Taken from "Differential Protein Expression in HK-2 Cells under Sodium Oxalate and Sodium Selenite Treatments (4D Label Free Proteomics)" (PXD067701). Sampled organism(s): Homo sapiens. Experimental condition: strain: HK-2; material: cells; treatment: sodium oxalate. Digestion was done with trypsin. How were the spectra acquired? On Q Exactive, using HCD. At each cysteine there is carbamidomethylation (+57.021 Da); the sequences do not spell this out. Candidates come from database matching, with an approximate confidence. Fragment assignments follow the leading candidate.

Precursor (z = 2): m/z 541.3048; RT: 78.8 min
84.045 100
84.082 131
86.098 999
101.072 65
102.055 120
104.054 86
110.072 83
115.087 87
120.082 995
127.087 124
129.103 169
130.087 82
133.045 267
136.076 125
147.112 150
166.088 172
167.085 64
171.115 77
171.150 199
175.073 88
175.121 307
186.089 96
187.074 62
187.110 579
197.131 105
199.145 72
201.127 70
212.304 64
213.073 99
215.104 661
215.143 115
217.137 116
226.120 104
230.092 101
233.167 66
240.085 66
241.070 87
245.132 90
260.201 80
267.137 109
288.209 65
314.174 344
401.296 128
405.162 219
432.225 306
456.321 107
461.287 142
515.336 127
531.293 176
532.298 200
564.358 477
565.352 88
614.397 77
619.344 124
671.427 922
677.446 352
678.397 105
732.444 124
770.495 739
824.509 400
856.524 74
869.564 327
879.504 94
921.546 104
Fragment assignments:
* 175.121 = y1
* 288.209 = y2
* 401.296 = y3
* 564.358 = y4
* 677.446 = y5
* 824.509 = y6
* 461.287 = y7²⁺
* 405.162 = b3
* 240.085 = b2-H2O
* 133.045 = a1
* 532.298 = p-H2O²⁺
* 86.098 = L/I immonium
* 120.082 = F immonium
* 136.076 = Y immonium
Proposed sequence: CPFIYIIR (confident)
Modifications: only the fixed ones
Monoisotopic mass: 1080.5790 Da
Mass error: +14.8 ppm
Share of listed intensity explained: 36%
Bonds covered: 7 of 7
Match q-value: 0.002
Protein match: Nuclear pore complex protein Nup85 (NUP85, Q9BW27)
Position in protein: 51-58
Neutral mass: 1080.595 Da
Order not fixed by the main ion series: none